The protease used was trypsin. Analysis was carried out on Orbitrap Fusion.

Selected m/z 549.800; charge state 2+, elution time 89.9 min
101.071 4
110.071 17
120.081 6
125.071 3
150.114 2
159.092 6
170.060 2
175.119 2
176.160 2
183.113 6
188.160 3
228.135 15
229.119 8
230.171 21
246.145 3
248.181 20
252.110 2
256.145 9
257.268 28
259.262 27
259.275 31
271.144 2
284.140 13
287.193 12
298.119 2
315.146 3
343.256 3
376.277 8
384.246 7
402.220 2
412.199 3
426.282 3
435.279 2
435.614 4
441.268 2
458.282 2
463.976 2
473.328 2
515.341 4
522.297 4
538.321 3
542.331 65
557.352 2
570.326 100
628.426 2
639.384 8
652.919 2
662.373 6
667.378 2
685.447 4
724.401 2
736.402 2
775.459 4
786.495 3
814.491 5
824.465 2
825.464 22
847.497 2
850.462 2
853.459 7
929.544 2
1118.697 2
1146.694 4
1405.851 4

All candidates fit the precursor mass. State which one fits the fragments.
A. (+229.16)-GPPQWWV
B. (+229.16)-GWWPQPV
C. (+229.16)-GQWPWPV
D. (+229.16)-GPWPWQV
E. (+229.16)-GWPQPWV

(D)
b and y ions with a match: 2 for A, 1 for B, 1 for C, 6 for D and 2 for E.

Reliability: 95%
Explained peaks: Q immonium at 101.07, W immonium at 159.09, y2-18 at 228.14, y2-17 at 229.12, intact tag at 230.17, y2 at 246.15, b1 at 287.19, b2 at 384.25, internal PWQ at 412.20, a3 at 542.33, b3 at 570.33, a4 at 639.38, b4 at 667.38, a5 at 825.46, b5 at 853.46